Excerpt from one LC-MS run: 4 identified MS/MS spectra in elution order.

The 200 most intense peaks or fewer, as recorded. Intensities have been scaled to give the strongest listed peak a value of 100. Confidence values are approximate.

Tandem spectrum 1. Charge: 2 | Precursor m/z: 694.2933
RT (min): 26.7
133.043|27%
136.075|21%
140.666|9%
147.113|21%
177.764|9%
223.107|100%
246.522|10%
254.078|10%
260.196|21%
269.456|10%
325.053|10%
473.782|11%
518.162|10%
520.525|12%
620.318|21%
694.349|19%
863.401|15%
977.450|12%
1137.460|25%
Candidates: {"SYC(+57.02)NDQSTGDIK": "90%"}
Peaks accounted for:
133.043: immonium C(cam)
136.075: immonium Y
147.113: y1
223.107: a2
260.196: y2
518.162: int. C(+57.02)NDQ
620.318: y6
863.401: y8
977.450: y9

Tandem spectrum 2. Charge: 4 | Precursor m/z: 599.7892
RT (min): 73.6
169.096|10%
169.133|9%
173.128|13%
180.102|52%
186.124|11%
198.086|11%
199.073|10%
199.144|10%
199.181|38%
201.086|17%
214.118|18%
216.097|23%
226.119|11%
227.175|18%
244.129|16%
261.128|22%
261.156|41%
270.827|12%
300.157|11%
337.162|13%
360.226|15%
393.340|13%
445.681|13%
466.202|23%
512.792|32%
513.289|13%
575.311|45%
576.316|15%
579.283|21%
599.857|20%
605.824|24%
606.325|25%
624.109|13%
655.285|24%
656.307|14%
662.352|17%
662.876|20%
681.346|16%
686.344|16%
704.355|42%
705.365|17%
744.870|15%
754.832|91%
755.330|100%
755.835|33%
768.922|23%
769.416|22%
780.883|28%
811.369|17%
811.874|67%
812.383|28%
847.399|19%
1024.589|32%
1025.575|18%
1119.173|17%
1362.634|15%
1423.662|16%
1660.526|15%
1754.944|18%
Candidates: {"AQHELEEAEERADIAESQVNK": "99%"}
Peaks accounted for:
244.129: y2-NH3
261.156: y2
300.157: int. ADI
337.162: b3
360.226: y3
466.202: b4
575.311: y5
576.316: y5 isotope
579.283: b5
686.344: y6-H2O
704.355: y6
705.365: y6 isotope
744.870: y13++
754.832: b13++
755.330: b13++ isotope
755.835: b13++ 2nd isotope
811.369: b14++

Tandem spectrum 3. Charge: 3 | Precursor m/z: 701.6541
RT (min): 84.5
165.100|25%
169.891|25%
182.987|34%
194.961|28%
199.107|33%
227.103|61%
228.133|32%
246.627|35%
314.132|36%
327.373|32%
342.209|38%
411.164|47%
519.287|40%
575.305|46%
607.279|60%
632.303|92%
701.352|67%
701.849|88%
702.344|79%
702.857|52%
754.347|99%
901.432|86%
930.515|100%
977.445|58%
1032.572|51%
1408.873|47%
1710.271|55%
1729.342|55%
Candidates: {"SEHGPVFFPESEQPDC(+57.02)LK": "90%"}
Peaks accounted for:
314.132: int. PES
411.164: b4
607.279: b6
632.303: y5
754.347: b7

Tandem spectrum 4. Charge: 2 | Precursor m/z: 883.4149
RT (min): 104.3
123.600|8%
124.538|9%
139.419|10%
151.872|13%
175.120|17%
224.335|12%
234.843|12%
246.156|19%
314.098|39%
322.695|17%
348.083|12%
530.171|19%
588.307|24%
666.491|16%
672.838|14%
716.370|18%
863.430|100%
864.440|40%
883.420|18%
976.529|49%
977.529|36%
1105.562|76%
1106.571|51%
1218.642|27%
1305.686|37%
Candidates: {"DDTESLEIFQNEVAR": "99%"}
Peaks accounted for:
175.120: y1
246.156: y2
314.098: b3-H2O
530.171: b5-H2O
588.307: y5
716.370: y6
863.430: y7
864.440: y7 isotope
883.420: precursor++
976.529: y8
977.529: y8 isotope
1105.562: y9
1106.571: y9 isotope
1218.642: y10
1305.686: y11

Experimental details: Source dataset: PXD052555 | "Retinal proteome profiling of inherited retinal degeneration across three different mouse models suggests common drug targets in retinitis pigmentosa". Sample species: Mus musculus. Sample conditions: material: retina; genotype: Pde6b rd10 homozygous; health: retinitis pigmentosa model; time: postnatal day 38; setting: dark rearing to postnatal day 28, then cyclic light rearing for 9 days; sex: female. Protein digestion was performed with trypsin. Spectra were acquired by HCD fragmentation; the instrument was Q Exactive.